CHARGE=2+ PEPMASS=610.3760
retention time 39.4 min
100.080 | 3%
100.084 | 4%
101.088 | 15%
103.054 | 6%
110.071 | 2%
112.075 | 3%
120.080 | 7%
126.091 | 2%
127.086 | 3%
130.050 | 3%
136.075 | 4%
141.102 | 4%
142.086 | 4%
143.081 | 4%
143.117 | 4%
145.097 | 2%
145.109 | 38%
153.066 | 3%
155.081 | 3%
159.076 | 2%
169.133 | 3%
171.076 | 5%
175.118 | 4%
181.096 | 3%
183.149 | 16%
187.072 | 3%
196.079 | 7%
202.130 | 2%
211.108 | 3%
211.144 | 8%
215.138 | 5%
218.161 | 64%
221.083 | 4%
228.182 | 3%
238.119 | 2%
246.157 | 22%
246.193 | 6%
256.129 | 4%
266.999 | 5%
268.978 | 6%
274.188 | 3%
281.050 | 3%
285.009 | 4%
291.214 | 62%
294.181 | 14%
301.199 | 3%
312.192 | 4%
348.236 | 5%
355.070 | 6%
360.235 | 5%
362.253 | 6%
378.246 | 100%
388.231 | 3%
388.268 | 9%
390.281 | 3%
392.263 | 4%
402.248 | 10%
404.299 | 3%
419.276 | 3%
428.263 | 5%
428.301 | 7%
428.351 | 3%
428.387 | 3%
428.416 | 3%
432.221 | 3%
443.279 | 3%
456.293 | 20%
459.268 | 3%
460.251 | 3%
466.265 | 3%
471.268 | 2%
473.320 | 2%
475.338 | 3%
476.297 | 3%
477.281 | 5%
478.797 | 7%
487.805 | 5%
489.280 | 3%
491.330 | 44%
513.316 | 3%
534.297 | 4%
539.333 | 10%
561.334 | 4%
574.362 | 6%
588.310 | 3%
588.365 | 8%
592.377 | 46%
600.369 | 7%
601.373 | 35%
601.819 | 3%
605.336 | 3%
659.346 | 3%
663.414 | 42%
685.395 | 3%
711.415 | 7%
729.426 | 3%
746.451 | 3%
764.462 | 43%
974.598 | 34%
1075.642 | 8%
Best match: [iTRAQ4plex]-TPLTATLSK[iTRAQ4plex]
Probability correct: 99%
Modifications: an iTRAQ 4-plex tag on the N-terminus and an iTRAQ 4-plex tag on K9 | Molecular formula: C49[13C]6H98N12[15N]2O16 | Precursor error: -4.3 ppm | Cleavages seen: 7 of 8 | From protein: Immunoglobulin heavy constant alpha 1 (IGHA1, P01876) | Residues: 213-221
Assignments:
| m/z | ion |
|---|---|
| 145.109 | intact tag |
| 183.149 | internal PL-CO |
| 211.144 | internal PL |
| 215.138 | internal LT |
| 218.161 | a1 |
| 246.157 | b1 |
| 274.188 | y1-NH3 |
| 291.214 | y1 |
| 294.181 | internal PLT-H2O |
| 312.192 | internal PLT |
| 360.235 | y2-H2O |
| 378.246 | y2 |
| 428.301 | a3 |
| 456.293 | b3 |
| 473.320 | y3-H2O |
| 478.797 | y8-H2O^2+ |
| 487.805 | y8^2+ |
| 491.330 | y3 |
| 539.333 | b4-H2O |
| 574.362 | y4-H2O |
| 592.377 | y4 |
| 601.373 | p-H2O^2+ |
| 663.414 | y5 |
| 711.415 | b6-H2O |
| 729.426 | b6 |
| 746.451 | y6-H2O |
| 764.462 | y6 |
| 974.598 | y8 |

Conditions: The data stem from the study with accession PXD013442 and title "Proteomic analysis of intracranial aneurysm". The sample material stems from Homo sapiens. The study examines the proteomic basis of intracranial aneurysm formation, rupture and subsequent cerebral vasospasm. Pooled brain vessel tissue and serum from three patient subgroups with intracranial aneurysm and a control group without cerebrovascular disorder were compared by iTRAQ labelling, with each run holding all four groups. The sample: material: brain vessel tissue; groups in itraq mix: control and three intracranial aneurysm subgroups (pooled). The enzyme used for digestion was trypsin. Fragmentation: HCD; instrument: LTQ Orbitrap.